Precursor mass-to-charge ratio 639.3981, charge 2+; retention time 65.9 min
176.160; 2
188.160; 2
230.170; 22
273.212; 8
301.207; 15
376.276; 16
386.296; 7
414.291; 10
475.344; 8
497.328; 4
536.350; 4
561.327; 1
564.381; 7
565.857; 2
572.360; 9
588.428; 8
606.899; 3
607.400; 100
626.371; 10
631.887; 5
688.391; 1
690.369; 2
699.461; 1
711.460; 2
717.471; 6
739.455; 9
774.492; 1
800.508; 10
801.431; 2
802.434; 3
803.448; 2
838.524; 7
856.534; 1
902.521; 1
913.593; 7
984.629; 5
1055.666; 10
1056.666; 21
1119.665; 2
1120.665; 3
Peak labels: y_1 +K[TMT6plex] = 376.276; y_2 +V = 475.344; y_3 +L = 588.428; y_4 +E = 717.471; b_1 +[TMT6plex]-A = 301.207; b_2 +L = 414.291; b_3 +M[Oxidation] = 561.327; b_4 +E = 690.369; b_5 +L = 803.448; b_6 +V = 902.521; y_4-H2O = 699.461; y_5-CH4SO = 800.508; y_6-CH4SO = 913.593; b_3-CH4SO = 497.328; b_4-CH4SO = 626.371; b_5-CH4SO = 739.455; b_6-CH4SO = 838.524; a_1 = 273.212; a_2 = 386.296; parent-CH4SO 2+ = 607.400; cleaved tag = 230.170
Candidate sequences:
* [TMT6plex]-ALM[Oxidation]ELVK[TMT6plex] - almost certain, 99%
PTMs: a TMT 6/10/11-plex tag on the N-terminus, oxidation on M3 and a TMT 6/10/11-plex tag on K7; Molecular formula: C52[13C]8H106N10[15N]2O15S; Monoisotopic mass: 1276.7830 Da; Precursor error: -1.1 ppm; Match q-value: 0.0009; Source protein: Delta-1-pyrroline-5-carboxylate synthase (P5CS, Q9VNW6); Organism: Drosophila melanogaster; Neutral mass: 1276.782 Da

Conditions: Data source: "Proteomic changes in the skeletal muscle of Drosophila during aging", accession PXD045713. Sample from Drosophila melanogaster. The sample: run type: fraction series; strain: w1118; material: thorax (skeletal muscle), male; mixed conditions: age 1 week and 8 weeks; fraction: 9. Digest: trypsin. Acquisition: HCD on Orbitrap Fusion.